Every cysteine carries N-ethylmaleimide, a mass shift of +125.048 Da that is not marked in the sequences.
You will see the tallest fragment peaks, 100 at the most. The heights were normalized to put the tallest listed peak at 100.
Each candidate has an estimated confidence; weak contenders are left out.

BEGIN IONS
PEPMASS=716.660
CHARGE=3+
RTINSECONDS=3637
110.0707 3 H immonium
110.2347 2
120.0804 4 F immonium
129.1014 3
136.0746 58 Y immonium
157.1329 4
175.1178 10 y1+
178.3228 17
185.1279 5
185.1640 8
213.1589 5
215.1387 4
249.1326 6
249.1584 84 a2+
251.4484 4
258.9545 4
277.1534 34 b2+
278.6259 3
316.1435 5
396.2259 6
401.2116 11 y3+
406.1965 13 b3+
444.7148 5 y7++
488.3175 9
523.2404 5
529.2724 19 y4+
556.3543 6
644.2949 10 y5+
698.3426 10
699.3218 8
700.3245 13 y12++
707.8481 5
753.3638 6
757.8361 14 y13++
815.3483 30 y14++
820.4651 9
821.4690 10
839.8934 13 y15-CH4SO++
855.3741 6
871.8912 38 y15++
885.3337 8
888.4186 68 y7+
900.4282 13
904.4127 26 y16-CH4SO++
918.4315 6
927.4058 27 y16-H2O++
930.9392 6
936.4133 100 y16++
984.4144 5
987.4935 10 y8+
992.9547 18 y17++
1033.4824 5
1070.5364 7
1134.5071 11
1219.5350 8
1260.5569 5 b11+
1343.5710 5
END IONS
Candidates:
* YLELDDAGHM[+15.9949]VPFDQPER (prob. 99%)
Calculated mass: 2146.9630 Da; Share of listed intensity explained: 73%; Backbone bonds with an ion: 12 of 17; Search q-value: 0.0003; Precursor neutral mass: 2146.958 Da; Residues whose order the peaks leave open: A7-M10, P12-F13, P16-E17

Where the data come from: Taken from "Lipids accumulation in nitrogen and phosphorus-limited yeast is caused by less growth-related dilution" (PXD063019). The study covers Yarrowia lipolytica and Rhodotorula toruloides. Sample details: strain: IFO0880; material: cells; method: label-free data-dependent acquisition, Orbitrap Fusion Lumos. Digestion enzyme: trypsin. Fragmentation used: HCD.